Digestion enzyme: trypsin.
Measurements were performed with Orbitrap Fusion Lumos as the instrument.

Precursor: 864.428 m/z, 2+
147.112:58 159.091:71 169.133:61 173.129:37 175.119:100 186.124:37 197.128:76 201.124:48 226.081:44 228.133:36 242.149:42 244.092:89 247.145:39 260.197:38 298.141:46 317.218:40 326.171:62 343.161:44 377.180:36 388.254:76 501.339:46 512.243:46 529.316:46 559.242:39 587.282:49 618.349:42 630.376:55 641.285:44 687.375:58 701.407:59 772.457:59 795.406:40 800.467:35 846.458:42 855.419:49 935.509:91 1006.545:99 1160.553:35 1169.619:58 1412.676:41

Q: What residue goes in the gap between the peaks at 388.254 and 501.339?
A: The gap amounts to 113.085; the matching residue is leucine or isoleucine (L/I) at residue mass 113.084.

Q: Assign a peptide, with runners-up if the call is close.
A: DSLNEYAYAAELAGLK
Certainty: almost certain

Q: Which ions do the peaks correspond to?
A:
| m/z | ion |
|---|---|
| 1006.545 | y10 |
| 935.509 | y9 |
| 388.254 | y4 |
| 772.457 | y8 |
| 701.407 | y7 |
| 1169.619 | y11 |
| 147.112 | y1 |
| 630.376 | y6 |
| 855.419 | precursor-H2O++ |
| 501.339 | y5 |
| 298.141 | b3-H2O |
| 242.149 | LAG internal |
| 317.218 | y3 |
| 559.242 | b5 |
| 260.197 | y2 |
| 377.180 | AYAA internal |

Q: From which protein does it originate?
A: Insulin-degrading enzyme (g.37646, A0A1B6FWC7, Cuerna arida), residues 587 to 602.

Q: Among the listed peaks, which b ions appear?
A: b5.

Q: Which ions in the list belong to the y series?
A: y1, y2, y3, y4, y5, y6, y7, y8, y9, y10 and y11.